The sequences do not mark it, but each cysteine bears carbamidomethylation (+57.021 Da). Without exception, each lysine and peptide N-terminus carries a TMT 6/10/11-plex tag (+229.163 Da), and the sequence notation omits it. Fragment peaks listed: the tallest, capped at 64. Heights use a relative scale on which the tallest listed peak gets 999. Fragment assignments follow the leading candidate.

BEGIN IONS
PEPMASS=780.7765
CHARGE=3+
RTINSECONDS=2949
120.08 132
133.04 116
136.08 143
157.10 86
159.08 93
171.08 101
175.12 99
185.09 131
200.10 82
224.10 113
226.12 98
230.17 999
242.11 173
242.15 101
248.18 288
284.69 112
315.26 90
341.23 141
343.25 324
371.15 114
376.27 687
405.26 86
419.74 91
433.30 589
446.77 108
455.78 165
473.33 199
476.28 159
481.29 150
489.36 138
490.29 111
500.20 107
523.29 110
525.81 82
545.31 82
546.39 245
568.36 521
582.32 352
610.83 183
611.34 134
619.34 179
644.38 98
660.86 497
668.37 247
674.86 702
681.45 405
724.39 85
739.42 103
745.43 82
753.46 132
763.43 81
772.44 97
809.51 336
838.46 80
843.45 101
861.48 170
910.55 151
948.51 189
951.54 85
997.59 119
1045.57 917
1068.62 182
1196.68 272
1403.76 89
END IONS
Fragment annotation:
157.10	internal PS-CO
159.08	internal SA
185.09	internal PS
200.10	internal AQ
224.10	internal PSG-H2O
226.12	internal PQ
230.17	whole tag
242.11	internal PSG
242.15	internal QL
315.26	a1+
343.25	b1+
371.15	internal PSGE
376.27	y1+
433.30	y2+
500.20	internal PSGEE
523.29	y8++
546.39	y3+
568.36	b3+
681.45	b4+
809.51	b5+
861.48	y6+
910.55	b6+
948.51	y7+
997.59	b7+
1045.57	y8+
1068.62	b8+
1196.68	b9+
Interpretation: LPQLQTSAQVPSGEEIGK (99%)
Molecular formula: C97[13C]8H176N24[15N]2O33
Calculated monoisotopic mass: 2339.3102 Da
Explained intensity: 56%
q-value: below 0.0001
Protein: MyoD family inhibitor domain-containing protein (MDFIC, Q9P1T7)

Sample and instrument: Derived from Homo sapiens. Sample conditions: strain: SaOS-2; material: osteosarcoma cells; tmt mix: MST4 overexpression and empty vector control, three replicates each. Protein digestion was performed with trypsin. The mass spectrometer used was Orbitrap Fusion, with HCD as the fragmentation method.